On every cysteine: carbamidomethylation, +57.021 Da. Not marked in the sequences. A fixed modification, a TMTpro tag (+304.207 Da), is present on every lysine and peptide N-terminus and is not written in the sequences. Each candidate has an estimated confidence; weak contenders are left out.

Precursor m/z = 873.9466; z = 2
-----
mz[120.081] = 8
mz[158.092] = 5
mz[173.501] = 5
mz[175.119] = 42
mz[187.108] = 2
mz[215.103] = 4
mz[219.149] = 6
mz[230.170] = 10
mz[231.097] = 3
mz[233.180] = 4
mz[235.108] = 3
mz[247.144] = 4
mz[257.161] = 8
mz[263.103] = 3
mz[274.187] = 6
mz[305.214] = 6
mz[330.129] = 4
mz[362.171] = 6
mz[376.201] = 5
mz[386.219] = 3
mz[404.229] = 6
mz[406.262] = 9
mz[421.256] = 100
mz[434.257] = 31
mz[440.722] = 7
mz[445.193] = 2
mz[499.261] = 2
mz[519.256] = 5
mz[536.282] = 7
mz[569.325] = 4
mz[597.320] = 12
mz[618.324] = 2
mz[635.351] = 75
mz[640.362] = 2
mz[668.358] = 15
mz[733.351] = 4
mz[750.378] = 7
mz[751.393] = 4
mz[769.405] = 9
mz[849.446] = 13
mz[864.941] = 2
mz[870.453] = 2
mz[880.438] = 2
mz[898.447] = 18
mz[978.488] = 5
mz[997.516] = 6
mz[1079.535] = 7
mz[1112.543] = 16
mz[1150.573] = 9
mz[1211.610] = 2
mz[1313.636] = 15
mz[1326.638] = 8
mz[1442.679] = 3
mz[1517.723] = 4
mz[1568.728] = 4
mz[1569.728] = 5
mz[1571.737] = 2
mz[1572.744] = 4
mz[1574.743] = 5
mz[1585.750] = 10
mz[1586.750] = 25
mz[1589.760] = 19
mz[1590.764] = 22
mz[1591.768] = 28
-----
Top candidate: EYATEVDVDFVR
Assignment confidence: secure
Mods: only the fixed ones | Chemical formula: C72[13C]7H120N16[15N]2O26 | Precursor error: -0.6 ppm | Intensity explained: 75% | Bonds covered: 11 of 11
Fragment ions:
- y3, 421.256
- y5, 635.351
- y1, 175.119
- b1, 434.257
- b5, 898.447
- b7, 1112.543
- y11, 1313.636
- b3, 668.358
- y7, 849.446
- b2, 597.320
- y10, 1150.573
- b4, 769.405
- a1, 406.262
- b9, 1326.638
- imm. F, 120.081
- y2-NH3, 257.161
- y9, 1079.535
- y4, 536.282
- y6, 750.378
- y2, 274.187
- y3-NH3, 404.229
- int. VDF, 362.171
- whole tag, 305.214
- int. FV-CO, 219.149
- b6, 997.516
- y8, 978.488
- y1-NH3, 158.092
- y4-NH3, 519.256
- a2, 569.325
- int. DVD, 330.129
- b4-H2O, 751.393
- int. VD, 215.103
- int. FV, 247.144
- y6-NH3, 733.351
- int. YA, 235.108
- int. TE, 231.097
- int. DF, 263.103
- int. VD-CO, 187.108
- prec-H2O(2+), 864.941
- a3, 640.362
- y5-NH3, 618.324
- a5, 870.453
- b8, 1211.610
- b5-H2O, 880.438
- int. TEVD, 445.193

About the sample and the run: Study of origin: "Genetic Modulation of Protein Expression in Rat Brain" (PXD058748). Organism(s): Rattus norvegicus. The sample: material: whole brain. Peptides were produced with trypsin as the protease. Recorded with HCD fragmentation (instrument: Orbitrap Fusion).